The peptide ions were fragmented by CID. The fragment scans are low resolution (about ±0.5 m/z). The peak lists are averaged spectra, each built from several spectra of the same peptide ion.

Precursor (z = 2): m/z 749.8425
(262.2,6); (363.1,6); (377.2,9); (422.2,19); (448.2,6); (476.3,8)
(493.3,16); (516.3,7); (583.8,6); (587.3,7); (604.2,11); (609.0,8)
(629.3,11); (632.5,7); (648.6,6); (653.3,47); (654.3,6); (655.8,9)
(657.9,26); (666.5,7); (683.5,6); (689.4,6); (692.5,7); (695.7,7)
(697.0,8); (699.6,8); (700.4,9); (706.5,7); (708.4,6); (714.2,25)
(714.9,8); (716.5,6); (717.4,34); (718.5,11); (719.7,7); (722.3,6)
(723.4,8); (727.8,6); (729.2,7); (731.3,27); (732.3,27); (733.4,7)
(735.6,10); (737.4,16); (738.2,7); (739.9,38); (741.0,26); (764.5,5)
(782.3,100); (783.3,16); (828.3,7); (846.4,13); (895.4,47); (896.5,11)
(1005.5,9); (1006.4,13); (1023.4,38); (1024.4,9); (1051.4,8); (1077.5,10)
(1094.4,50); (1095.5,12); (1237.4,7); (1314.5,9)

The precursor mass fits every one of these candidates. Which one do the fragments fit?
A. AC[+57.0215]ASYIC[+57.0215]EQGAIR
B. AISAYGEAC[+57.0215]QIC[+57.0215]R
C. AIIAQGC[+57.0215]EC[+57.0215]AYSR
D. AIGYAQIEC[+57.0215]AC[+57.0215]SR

Option D.

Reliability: 0.99
Fragment assignments:
- 262.2: y2
- 377.2: a4
- 422.2: y3
- 476.3: b5
- 493.3: y4
- 587.3: b6-17
- 604.2: b6
- 629.3: y10(2+)
- 653.3: y5
- 654.3: y5+i
- 657.9: y11(2+)
- 689.4: a7
- 700.4: b7-17
- 717.4: b7
- 718.5: b7+i
- 782.3: y6
- 783.3: y6+i
- 846.4: b8
- 895.4: y7
- 896.5: y7+i
- 1005.5: y8-18
- 1006.4: b9 or y8-17
- 1023.4: y8
- 1024.4: y8+i
- 1077.5: b10
- 1094.4: y9
- 1095.5: y9+i
- 1237.4: b11
- 1314.5: y11